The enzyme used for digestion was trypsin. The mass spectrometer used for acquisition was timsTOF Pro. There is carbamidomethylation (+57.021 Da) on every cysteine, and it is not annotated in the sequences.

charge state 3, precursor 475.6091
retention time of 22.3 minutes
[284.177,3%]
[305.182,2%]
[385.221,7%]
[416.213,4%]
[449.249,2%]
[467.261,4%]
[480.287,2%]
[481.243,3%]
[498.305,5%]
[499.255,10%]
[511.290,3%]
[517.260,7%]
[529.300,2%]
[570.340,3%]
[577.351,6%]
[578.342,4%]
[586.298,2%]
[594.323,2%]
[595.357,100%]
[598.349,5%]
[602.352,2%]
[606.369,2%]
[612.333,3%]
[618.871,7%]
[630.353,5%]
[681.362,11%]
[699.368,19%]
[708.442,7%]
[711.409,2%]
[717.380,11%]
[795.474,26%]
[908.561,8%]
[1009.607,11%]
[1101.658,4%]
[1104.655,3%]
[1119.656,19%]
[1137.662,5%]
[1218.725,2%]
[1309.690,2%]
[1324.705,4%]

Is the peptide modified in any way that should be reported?
No, none.

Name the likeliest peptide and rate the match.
{"TSVQTLSIPITHK": "confident"}

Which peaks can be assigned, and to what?
385.221 (y3) | 416.213 (b4) | 449.249 (int(PITH)) | 498.305 (y4) | 499.255 (b5-H2O) | 517.260 (b5) | 577.351 (y5-H2O) | 595.357 (y5) | 602.352 (a6) | 612.333 (b6-H2O) | 618.871 (y11++) | 630.353 (b6) | 699.368 (b7-H2O) | 708.442 (y6) | 717.380 (b7) | 795.474 (y7) | 908.561 (y8) | 1009.607 (y9) | 1119.656 (y10-H2O) | 1137.662 (y10) | 1218.725 (y11-H2O)

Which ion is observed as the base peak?
At m/z 595.357: y5, corresponding to the last 5 residues (PITHK), charge 1+.

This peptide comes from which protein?
Alpha-mannosidase (L917_08049, W2L8Z6), residues 498 to 510; number of other genes with the same peptide: 4.

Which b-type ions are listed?
b4, b5, b6 and b7.